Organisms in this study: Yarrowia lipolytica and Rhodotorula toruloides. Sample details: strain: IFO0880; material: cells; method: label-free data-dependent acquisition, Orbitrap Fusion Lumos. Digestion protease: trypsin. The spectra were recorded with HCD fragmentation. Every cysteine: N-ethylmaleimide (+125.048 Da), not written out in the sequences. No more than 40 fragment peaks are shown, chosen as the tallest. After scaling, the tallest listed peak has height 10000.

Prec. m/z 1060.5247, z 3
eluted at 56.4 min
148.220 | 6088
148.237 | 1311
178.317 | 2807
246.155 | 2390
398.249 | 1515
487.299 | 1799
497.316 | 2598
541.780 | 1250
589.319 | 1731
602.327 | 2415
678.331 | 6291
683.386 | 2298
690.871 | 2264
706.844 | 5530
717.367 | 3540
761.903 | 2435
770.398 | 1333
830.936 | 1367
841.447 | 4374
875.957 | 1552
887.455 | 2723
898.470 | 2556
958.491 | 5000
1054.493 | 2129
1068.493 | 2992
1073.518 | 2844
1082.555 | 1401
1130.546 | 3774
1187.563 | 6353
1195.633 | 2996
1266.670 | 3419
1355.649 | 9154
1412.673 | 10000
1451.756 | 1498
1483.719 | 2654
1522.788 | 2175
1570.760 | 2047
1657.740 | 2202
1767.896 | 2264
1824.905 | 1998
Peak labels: 1412.67: y15, 1355.65: y14, 1187.56: y12, 678.33: y14^2, 706.84: y15^2, 958.49: y9, 841.45: b9, 1130.55: y11, 717.37: b17-H2O^2, 1266.67: b14, 1195.63: b13, 1073.52: y10, 887.46: y8, 1483.72: y16, 497.32: b5, 898.47: b10, 761.90: b18^2, 602.33: y5, 246.16: y2, 683.39: b7, 690.87: b16^2, 1767.90: b21, 1522.79: b18, 1570.76: y17, 1824.91: b22, 487.30: y4, 589.32: b13-H2O^2, 398.25: b4, 1451.76: b17, 1082.56: b12, 541.78: b12^2
Proposed peptides:
- RAVAVGESAGPSLAGGAASSAGPAGGDAGLDDLQAR [0.99]
Formula: C130H215N43O50
Intensity explained: 83%
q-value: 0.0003
Source protein: Snf7-domain containing protein (FGENESH: predicted gene_3.386, A0A0K3C8L5)
Location: 204-239
Residues whose order the peaks leave open: R1-A4, G6-E7, S8-A9, P11-S12, P23-A24, G29-D31, L33-Q34, A35-R36